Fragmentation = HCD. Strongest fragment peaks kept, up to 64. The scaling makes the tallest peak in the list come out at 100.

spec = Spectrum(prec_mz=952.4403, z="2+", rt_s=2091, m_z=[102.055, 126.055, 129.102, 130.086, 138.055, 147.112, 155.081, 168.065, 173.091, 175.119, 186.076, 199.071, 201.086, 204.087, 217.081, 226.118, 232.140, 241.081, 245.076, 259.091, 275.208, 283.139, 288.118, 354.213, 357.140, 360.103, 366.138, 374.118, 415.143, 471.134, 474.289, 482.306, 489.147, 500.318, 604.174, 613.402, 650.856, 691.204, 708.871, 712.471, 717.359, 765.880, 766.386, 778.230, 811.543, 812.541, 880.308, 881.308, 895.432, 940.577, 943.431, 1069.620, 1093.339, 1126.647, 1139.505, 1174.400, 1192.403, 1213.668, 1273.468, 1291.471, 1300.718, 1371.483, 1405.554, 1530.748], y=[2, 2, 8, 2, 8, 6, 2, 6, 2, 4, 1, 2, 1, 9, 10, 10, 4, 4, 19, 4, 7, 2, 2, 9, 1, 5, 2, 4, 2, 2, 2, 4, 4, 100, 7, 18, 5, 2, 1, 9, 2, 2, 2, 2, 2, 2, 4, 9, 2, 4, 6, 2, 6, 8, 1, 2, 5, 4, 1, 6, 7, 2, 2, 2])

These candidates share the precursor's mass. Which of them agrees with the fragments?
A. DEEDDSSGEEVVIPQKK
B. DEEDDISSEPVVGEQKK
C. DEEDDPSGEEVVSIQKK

DEEDDSSGEEVVIPQKK (A). Matching b and y ions: 23 for A, 10 for B and 10 for C.

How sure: very strong
What each peak is: [(102.06, "imm(E)"), (129.10, "y1-H2O"), (130.09, "y1-NH3"), (147.11, "y1"), (217.08, "a2"), (226.12, "internal PQ"), (241.08, "internal EE-H2O"), (245.08, "b2"), (259.09, "internal EE"), (275.21, "y2"), (354.21, "internal PQK"), (360.10, "internal EDD"), (374.12, "b3"), (471.13, "b4-H2O"), (482.31, "y4-H2O"), (489.15, "b4"), (500.32, "y4"), (604.17, "b5"), (613.40, "y5"), (650.86, "y12(2+)"), (691.20, "b6"), (712.47, "y6"), (765.88, "y14(2+)"), (766.39, "y14(2+) iso1"), (778.23, "b7"), (811.54, "y7"), (940.58, "y8"), (943.43, "parent-H2O(2+)"), (1069.62, "y9"), (1093.34, "b10"), (1126.65, "y10"), (1174.40, "b11-H2O"), (1192.40, "b11"), (1213.67, "y11"), (1273.47, "b12-H2O"), (1291.47, "b12"), (1300.72, "y12"), (1530.75, "y14")]